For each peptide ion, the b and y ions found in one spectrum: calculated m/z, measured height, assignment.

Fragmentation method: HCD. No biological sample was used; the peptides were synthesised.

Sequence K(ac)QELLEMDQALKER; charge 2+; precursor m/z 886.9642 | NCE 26
BEGIN PEAKS
175.119[14] y1
299.171[64] b2
304.162[16] y2
428.214[61] b3
432.257[23] y3
541.298[43] b4
545.341[9] y4
616.378[12] y5
654.382[20] b5
673.361[3] y11++
737.882[26] y12++
744.436[42] y6
783.425[14] b6
801.911[17] y13++
859.463[34] y7
914.465[4] b7
990.504[51] y8
1029.492[10] b8
1119.546[100] y9
1228.588[4] b10
1232.630[80] y10
1341.672[3] b11
1345.714[48] y11
1474.757[67] y12
END PEAKS

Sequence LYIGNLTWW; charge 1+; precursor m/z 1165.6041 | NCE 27
BEGIN PEAKS
205.097[13] y1
277.155[65] b2
390.239[24] b3
447.260[11] b4
492.224[17] y3
561.303[100] b5
605.308[9] y4
674.387[88] b6
775.435[59] b7
776.373[5] y6
889.457[18] y7
961.514[34] b8
END PEAKS

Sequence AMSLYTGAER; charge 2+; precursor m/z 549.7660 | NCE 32
BEGIN PEAKS
175.119[12] y1
203.085[32] b2
290.117[23] b3
304.162[2] y2
348.669[3] y6++
375.199[6] y3
403.201[2] b4
432.220[26] y4
533.268[59] y5
696.331[98] y6
809.415[27] y7
896.447[100] y8
1027.488[1] y9
END PEAKS

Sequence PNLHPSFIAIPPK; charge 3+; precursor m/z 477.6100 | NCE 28
BEGIN PEAKS
147.113[5] y1
171.113[2] y3++
212.103[5] b2
231.627[2] b4++
244.166[18] y2
323.669[13] b6++
325.187[6] b3
341.218[100] y3
397.203[9] b7++
453.745[10] b8++
454.302[7] y4
462.246[20] b4
485.292[19] y9++
489.264[20] b9++
525.340[14] y5
545.806[3] b10++
553.821[4] y10++
610.364[2] y11++
638.424[8] y6
646.331[2] b6
667.385[8] y12++
785.492[9] y7
793.399[16] b7
872.524[5] y8
906.483[5] b8
969.577[7] y9
977.520[22] b9
1090.604[4] b10
END PEAKS

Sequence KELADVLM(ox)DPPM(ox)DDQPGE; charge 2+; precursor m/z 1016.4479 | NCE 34
BEGIN PEAKS
148.060[3] y1
205.082[12] y2
258.145[3] b2
302.135[100] y3
371.229[6] b3
430.193[2] y4
442.266[6] b4
557.293[9] b5
656.361[11] b6
769.445[8] b7
904.335[2] y8
916.481[5] b8
1001.388[11] y9
1031.508[19] b9
END PEAKS

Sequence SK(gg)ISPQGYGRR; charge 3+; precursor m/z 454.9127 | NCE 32
BEGIN PEAKS
175.119[4] y1
330.177[3] b2
417.222[27] y7++
443.261[2] b3
460.738[57] y8++
517.281[100] y9++
608.326[2] y5
638.349[3] y10++
833.438[1] y7
END PEAKS

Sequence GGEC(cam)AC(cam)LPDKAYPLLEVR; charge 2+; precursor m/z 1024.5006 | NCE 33
BEGIN PEAKS
175.119[10] y1
244.093[4] b3
274.187[23] y2
403.230[5] y3
404.123[10] b4
475.161[14] b5
516.314[4] y4
629.398[2] y5
635.191[12] b6
650.867[4] y11++
707.409[4] y12++
726.451[37] y6
748.275[10] b7
787.424[4] y13++
822.943[3] y14++
889.514[17] y7
902.958[6] y15++
960.551[20] y8
1088.646[28] y9
1159.487[5] b11
1203.673[6] y10
1300.726[100] y11
1322.550[5] b12
1413.810[10] y12
1573.841[5] y13
1644.878[2] y14
END PEAKS

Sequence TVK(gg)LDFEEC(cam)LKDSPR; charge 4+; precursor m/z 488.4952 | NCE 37
BEGIN PEAKS
175.119[22] y1
201.123[35] b2
222.134[3] b3++
272.172[21] y2
301.666[6] y5++
358.208[5] y6++
359.204[100] y3
438.224[33] y7++
443.261[22] b3
474.231[74] y4
502.745[31] y8++
556.345[2] b4
567.266[34] y9++
602.326[77] y5
640.801[36] y10++
671.372[3] b5
698.314[34] y11++
715.410[42] y6
754.856[17] y12++
875.440[30] y7
1004.483[25] y8
1133.526[11] y9
1280.594[3] y10
1395.621[2] y11
END PEAKS

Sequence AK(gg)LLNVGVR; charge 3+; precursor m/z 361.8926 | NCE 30
BEGIN PEAKS
175.119[30] y1
215.642[2] y4++
274.187[12] y2
314.182[22] b2
331.209[100] y3
427.266[26] b3
430.277[30] y4
540.350[11] b4
544.320[36] y5
654.393[8] b5
657.404[6] y6
753.462[5] b6
770.488[3] y7
END PEAKS

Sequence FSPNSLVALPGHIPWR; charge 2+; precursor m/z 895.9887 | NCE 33
BEGIN PEAKS
175.119[7] y1
235.108[2] b2
446.203[2] b4
458.251[34] y3
533.235[2] b5
571.335[6] y4
646.320[4] b6
708.394[1] y5
745.388[2] b7
765.415[7] y6
778.938[9] y14++
816.425[4] b8
822.454[1] y15++
862.468[100] y7
929.509[3] b9
975.552[23] y8
1046.589[50] y9
1145.658[37] y10
1220.642[1] b12
1258.742[9] y11
1333.726[2] b13
1345.774[7] y12
1459.817[3] y13
1556.870[2] y14
END PEAKS